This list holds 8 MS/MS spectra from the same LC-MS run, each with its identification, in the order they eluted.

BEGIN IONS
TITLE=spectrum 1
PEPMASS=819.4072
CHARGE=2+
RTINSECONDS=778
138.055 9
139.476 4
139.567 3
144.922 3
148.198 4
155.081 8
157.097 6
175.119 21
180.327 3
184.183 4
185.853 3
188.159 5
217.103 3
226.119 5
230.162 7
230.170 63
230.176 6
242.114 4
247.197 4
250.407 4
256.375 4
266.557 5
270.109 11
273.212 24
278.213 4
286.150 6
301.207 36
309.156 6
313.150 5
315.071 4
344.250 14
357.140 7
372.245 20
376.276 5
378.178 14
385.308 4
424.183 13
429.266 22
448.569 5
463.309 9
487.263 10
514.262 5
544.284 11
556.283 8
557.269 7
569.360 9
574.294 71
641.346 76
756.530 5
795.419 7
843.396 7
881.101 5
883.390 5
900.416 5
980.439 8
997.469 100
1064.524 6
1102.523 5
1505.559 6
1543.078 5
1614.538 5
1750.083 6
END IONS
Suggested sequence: (tmt)-AAGPDPGPGDSPSQR
ID confidence: secure, 99%
Modifications: a TMT 6/10/11-plex tag on the N-terminus
Annotated peaks: 155.081 = int GP; 175.119 = y1; 226.119 = int AGP; 230.170 = whole tag; 270.109 = int GPD; 273.212 = a1; 286.150 = y2-17; 301.207 = b1; 309.156 = int PGPG; 313.150 = int PSQ; 344.250 = a2; 357.140 = int PGDS; 372.245 = b2; 424.183 = int PGPGD; 429.266 = b3; 487.263 = y4; 556.283 = y5-18; 557.269 = y5-17; 574.294 = y5; 641.346 = b5; 795.419 = b7; 843.396 = y8; 883.390 = y9-17; 900.416 = y9; 980.439 = y10-17; 997.469 = y10; 1064.524 = b10

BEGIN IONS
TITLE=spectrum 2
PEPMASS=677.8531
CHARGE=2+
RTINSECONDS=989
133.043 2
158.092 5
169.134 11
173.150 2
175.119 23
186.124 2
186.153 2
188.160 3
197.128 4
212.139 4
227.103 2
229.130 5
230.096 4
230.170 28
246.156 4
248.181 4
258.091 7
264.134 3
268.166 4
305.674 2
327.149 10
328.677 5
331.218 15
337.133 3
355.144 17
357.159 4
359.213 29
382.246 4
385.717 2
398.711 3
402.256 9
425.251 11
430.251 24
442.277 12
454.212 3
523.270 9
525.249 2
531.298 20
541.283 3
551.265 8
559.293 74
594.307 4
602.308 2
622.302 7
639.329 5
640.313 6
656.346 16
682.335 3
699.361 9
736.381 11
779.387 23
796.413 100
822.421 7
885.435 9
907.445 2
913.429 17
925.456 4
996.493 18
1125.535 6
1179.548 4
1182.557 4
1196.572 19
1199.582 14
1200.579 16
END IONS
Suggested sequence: (tmt)-EAEPPC(cam)PVAR
ID confidence: secure, 99%
Modifications: a TMT 6/10/11-plex tag on the N-terminus and carbamidomethylation on C6
Annotated peaks: 133.043 = Imm-C(cam); 158.092 = y1-17; 169.134 = int PV-28; 175.119 = y1; 197.128 = int PV; 227.103 = int EP; 229.130 = y2-17; 230.096 = int PC(cam)-28; 230.170 = whole tag; 246.156 = y2; 258.091 = int PC(cam); 268.166 = int PVA; 331.218 = a1; 355.144 = int PPC(cam); 357.159 = int C(cam)PV; 359.213 = b1; 398.711 = y7(2+); 402.256 = a2; 425.251 = y4-17; 430.251 = b2; 442.277 = y4; 454.212 = int PC(cam)PV; 525.249 = int PC(cam)PVA; 531.298 = a3; 541.283 = b3-18; 551.265 = int PPC(cam)PV; 559.293 = b3; 602.308 = y5; 622.302 = int PPC(cam)PVA; 656.346 = b4; 682.335 = y6-17; 699.361 = y6; 779.387 = y7-17; 796.413 = y7; 885.435 = a6; 907.445 = y8-18; 913.429 = b6; 925.456 = y8; 996.493 = y9

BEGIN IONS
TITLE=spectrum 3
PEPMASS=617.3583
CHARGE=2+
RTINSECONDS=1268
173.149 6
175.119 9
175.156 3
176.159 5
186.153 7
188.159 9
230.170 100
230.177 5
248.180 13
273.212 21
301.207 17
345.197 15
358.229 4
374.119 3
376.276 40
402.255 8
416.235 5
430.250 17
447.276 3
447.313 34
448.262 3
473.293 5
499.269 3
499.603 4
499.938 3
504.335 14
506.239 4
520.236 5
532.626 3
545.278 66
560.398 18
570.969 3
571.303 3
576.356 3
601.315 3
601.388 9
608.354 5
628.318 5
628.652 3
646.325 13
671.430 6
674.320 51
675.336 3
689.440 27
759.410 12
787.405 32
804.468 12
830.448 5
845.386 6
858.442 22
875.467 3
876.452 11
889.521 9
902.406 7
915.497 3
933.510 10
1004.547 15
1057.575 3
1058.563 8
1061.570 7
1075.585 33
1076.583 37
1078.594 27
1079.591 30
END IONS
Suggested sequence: (tmt)-AEDELAK(tmt)
ID confidence: secure, 99%
Modifications: a TMT 6/10/11-plex tag on the N-terminus and a TMT 6/10/11-plex tag on K7
Annotated peaks: 230.170 = whole tag; 273.212 = a1; 301.207 = b1; 374.119 = int EDE; 376.276 = y1; 402.255 = a2; 430.250 = b2; 447.313 = y2; 545.278 = b3; 560.398 = y3; 608.354 = precursor-18(2+); 646.325 = a4; 671.430 = y4-18; 674.320 = b4; 689.440 = y4; 759.410 = a5; 787.405 = b5; 804.468 = y5; 830.448 = a6; 858.442 = b6; 915.497 = y6-18; 933.510 = y6

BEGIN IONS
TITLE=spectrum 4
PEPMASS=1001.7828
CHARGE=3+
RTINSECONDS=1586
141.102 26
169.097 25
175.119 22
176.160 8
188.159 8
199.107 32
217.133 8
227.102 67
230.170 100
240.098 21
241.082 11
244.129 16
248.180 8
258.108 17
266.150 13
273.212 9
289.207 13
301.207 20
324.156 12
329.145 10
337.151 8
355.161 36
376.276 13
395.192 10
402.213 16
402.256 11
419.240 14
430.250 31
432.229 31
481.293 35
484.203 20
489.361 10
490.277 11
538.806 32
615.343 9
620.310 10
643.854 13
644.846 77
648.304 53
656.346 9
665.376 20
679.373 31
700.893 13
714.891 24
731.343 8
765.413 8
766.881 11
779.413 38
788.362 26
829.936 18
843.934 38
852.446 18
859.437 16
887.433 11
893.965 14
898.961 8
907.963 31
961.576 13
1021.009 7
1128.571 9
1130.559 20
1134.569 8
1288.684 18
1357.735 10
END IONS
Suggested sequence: (tmt)-SDTDM(ox)GVC(cam)SGTDEDPDDK(tmt)NAPFR
ID confidence: probable, 90%
Modifications: a TMT 6/10/11-plex tag on the N-terminus, oxidation on M5, carbamidomethylation on C8 and a TMT 6/10/11-plex tag on K18
Annotated peaks: 175.119 = y1; 230.170 = whole tag; 289.207 = a1; 402.213 = y3-17; 419.240 = y3; 432.229 = b2; 481.293 = y6(2+); 490.277 = y4; 538.806 = y7(2+); 620.310 = a4; 644.846 = y9(2+); 648.304 = b4; 731.343 = b5-64; 766.881 = y11(2+); 788.362 = b6-64; 887.433 = b7-64; 961.576 = y6; 1288.684 = y9

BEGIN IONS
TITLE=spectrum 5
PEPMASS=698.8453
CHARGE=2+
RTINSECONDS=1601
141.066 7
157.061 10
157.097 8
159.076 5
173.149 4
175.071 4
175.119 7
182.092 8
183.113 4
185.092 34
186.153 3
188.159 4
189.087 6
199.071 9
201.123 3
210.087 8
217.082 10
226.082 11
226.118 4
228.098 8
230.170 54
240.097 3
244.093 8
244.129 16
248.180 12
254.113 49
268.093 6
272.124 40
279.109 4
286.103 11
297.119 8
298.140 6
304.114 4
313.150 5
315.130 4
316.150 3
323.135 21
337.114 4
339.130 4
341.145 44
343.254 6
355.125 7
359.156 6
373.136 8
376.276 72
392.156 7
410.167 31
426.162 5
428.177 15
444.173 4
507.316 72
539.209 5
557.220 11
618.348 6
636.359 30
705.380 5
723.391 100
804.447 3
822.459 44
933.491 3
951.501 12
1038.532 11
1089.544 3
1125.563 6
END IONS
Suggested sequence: (ac)-AASSSEVSEMK(tmt)
ID confidence: secure, 99%
Modifications: acetylation on the N-terminus and a TMT 6/10/11-plex tag on K11
Annotated peaks: 141.066 = int AS-18; 157.061 = int SS-18; 157.097 = a2; 159.076 = int AS; 175.071 = int SS; 185.092 = b2; 189.087 = int SE-28; 199.071 = int SE-18; 217.082 = int SE; 230.170 = whole tag; 244.129 = a3; 254.113 = b3-18; 272.124 = b3; 286.103 = int SSE-18; 298.140 = int SEV-18; 304.114 = int SSE; 316.150 = int SEV; 341.145 = b4-18; 359.156 = b4; 376.276 = y1; 428.177 = b5-18; 507.316 = y2; 557.220 = b6-18; 618.348 = y3-18; 636.359 = y3; 705.380 = y4-18; 723.391 = y4; 804.447 = y5-18; 822.459 = y5; 933.491 = y6-18; 951.501 = y6; 1038.532 = y7; 1125.563 = y8

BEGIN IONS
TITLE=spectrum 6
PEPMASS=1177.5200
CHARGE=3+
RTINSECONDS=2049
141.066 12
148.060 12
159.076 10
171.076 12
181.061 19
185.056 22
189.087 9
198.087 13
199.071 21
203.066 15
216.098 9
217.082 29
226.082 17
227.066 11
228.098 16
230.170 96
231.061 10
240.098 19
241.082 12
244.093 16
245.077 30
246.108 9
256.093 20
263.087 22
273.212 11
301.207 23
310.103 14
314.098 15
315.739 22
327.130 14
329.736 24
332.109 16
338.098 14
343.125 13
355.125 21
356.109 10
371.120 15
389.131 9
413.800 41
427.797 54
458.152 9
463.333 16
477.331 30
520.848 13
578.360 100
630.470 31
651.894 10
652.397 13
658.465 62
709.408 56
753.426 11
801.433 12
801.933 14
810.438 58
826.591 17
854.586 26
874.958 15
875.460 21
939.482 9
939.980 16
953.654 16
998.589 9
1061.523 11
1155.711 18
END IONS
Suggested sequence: (tmt)-AK(tmt)PVVSDFDSDEEQDENEQSEASGTDDE
ID confidence: probable, 90%
Modifications: a TMT 6/10/11-plex tag on the N-terminus and a TMT 6/10/11-plex tag on K2
Annotated peaks: 141.066 = int AS-18; 148.060 = y1; 159.076 = int AS; 185.056 = int SD-18; 189.087 = int SE-28; 198.087 = int QS-18; 199.071 = int SE-18; 203.066 = int SD; 216.098 = int QS; 217.082 = int SE; 228.098 = int SGT-18; 230.170 = whole tag; 231.061 = int DD; 244.093 = int QD; 245.077 = y2-18; 246.108 = int SGT; 263.087 = y2; 273.212 = a1; 301.207 = b1; 314.098 = int SDE-18; 329.736 = b2(2+); 332.109 = int SDE; 389.131 = int GTDD; 427.797 = b4(2+); 477.331 = b5(2+); 520.848 = b6(2+); 578.360 = b7(2+); 630.470 = a2; 651.894 = b8(2+); 652.397 = b8(2+) 13C; 658.465 = b2; 709.408 = b9(2+); 801.433 = b11-18(2+); 801.933 = b11-18(2+) 13C; 810.438 = b11(2+); 826.591 = a4; 854.586 = b4; 874.958 = b12(2+); 875.460 = b12(2+) 13C; 939.482 = b13(2+); 939.980 = b13(2+) 13C; 953.654 = b5; 1155.711 = b7

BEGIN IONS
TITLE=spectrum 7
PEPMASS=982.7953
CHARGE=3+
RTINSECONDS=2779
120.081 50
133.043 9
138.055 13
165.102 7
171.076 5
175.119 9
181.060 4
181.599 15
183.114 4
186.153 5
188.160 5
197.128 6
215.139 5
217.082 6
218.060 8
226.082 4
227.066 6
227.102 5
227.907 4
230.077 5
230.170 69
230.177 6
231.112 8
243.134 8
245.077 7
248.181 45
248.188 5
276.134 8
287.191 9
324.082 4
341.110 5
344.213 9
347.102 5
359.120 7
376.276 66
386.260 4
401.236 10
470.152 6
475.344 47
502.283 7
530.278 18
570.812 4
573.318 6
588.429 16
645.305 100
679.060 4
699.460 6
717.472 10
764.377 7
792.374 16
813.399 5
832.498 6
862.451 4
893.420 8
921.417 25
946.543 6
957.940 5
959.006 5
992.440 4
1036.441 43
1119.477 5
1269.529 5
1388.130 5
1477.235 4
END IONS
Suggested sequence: (tmt)-GGGEDFEDTC(cam)GELEFQNDEIVK(tmt)
ID confidence: secure, 99%
Modifications: a TMT 6/10/11-plex tag on the N-terminus, carbamidomethylation on C10 and a TMT 6/10/11-plex tag on K22
Annotated peaks: 120.081 = Imm-F; 133.043 = Imm-C(cam); 215.139 = int EL-28; 217.082 = int DT; 218.060 = int C(cam)G; 227.066 = int ED-18; 230.077 = int ND; 230.170 = whole tag; 243.134 = int EL; 245.077 = int ED; 276.134 = int FQ; 287.191 = b1; 341.110 = int NDE-18; 344.213 = b2; 347.102 = int C(cam)GE; 359.120 = int NDE; 376.276 = y1; 401.236 = b3; 475.344 = y2; 502.283 = a4; 530.278 = b4; 588.429 = y3; 645.305 = b5; 699.460 = y4-18; 717.472 = y4; 764.377 = a6; 792.374 = b6; 832.498 = y5; 893.420 = a7; 921.417 = b7; 946.543 = y6; 1036.441 = b8; 1119.477 = b9-18

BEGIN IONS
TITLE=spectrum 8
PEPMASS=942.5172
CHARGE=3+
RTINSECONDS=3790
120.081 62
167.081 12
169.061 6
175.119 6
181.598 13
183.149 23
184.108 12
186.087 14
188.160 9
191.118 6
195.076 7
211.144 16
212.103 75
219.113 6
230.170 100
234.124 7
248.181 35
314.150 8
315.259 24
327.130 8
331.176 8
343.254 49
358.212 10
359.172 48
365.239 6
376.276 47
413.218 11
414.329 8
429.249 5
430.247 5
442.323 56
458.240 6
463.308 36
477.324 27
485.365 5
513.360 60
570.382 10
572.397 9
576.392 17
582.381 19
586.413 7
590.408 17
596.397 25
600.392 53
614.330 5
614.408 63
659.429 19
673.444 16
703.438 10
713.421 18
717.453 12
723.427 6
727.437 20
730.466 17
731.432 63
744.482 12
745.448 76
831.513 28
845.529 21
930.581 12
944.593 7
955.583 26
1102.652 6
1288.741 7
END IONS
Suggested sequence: (tmt)-LVATMPLFANADPNFVTAM(ox)LSK(tmt)
ID confidence: secure, 99%
Modifications: a TMT 6/10/11-plex tag on the N-terminus, oxidation on M19 and a TMT 6/10/11-plex tag on K22
Annotated peaks: 120.081 = Imm-F; 183.149 = int PL-28; 184.108 = int PN-28; 186.087 = int AN; 191.118 = int FA-28; 211.144 = int PL; 212.103 = int PN; 219.113 = int FA; 230.170 = whole tag; 315.259 = a1; 327.130 = int DPN; 343.254 = b1; 358.212 = int PLF; 359.172 = int PNF; 376.276 = y1; 414.329 = a2; 429.249 = int PLFA; 442.323 = b2; 458.240 = int PNFV; 463.308 = y2; 485.365 = a3; 513.360 = b3; 576.392 = y3; 586.413 = a4; 596.397 = b4-18; 614.330 = int PLFANA; 614.408 = b4; 659.429 = y4-64; 717.453 = a5; 723.427 = y4; 727.437 = b5-18; 730.466 = y5-64; 745.448 = b5; 831.513 = y6-64; 930.581 = y7-64; 955.583 = b7; 1102.652 = b8; 1288.741 = y10-64

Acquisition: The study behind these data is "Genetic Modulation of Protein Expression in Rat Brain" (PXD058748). The sample material stems from Rattus norvegicus. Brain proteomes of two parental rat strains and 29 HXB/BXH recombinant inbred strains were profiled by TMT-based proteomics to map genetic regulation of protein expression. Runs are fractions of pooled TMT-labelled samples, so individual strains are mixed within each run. The sample: material: whole brain. The peptides come from proteins digested with trypsin. Instrument and fragmentation method: Orbitrap Fusion, HCD.